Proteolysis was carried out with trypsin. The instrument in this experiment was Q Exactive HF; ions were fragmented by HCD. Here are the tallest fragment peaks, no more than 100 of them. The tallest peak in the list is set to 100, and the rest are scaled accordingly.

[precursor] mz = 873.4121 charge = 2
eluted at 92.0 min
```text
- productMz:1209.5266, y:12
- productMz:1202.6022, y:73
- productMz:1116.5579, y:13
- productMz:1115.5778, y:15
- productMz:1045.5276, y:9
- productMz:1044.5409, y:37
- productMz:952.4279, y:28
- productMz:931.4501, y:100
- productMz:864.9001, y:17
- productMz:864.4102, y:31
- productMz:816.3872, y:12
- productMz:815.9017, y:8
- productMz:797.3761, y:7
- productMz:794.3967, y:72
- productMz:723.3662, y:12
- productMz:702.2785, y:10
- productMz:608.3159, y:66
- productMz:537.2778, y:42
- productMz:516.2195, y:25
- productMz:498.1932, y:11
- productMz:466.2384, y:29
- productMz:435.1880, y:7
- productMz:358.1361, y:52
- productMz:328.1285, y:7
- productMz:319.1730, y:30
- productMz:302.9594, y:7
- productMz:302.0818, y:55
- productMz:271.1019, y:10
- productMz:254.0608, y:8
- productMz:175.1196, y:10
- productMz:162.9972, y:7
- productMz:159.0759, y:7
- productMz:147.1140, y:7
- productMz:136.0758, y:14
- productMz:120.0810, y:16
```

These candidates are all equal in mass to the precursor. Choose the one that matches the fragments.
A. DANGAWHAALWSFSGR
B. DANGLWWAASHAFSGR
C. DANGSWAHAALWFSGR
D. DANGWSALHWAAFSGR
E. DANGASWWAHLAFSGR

Answer: D (DANGWSALHWAAFSGR).

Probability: 0.99
Explained peaks: 175.1196 [y1], 319.1730 [y3], 466.2384 [y4], 537.2778 [y5], 608.3159 [y6], 794.3967 [y7], 931.4501 [y8], 1044.5409 [y9], 1115.5778 [y10], 1202.6022 [y11], 723.3662 [y13²⁺], 815.9017 [y15²⁺], 358.1361 [b4], 702.2785 [b7], 952.4279 [b9], 159.0759 [a2], 864.4102 [precursor-H2O²⁺], 864.9001 [precursor-NH3²⁺], 120.0810 [imm(F)]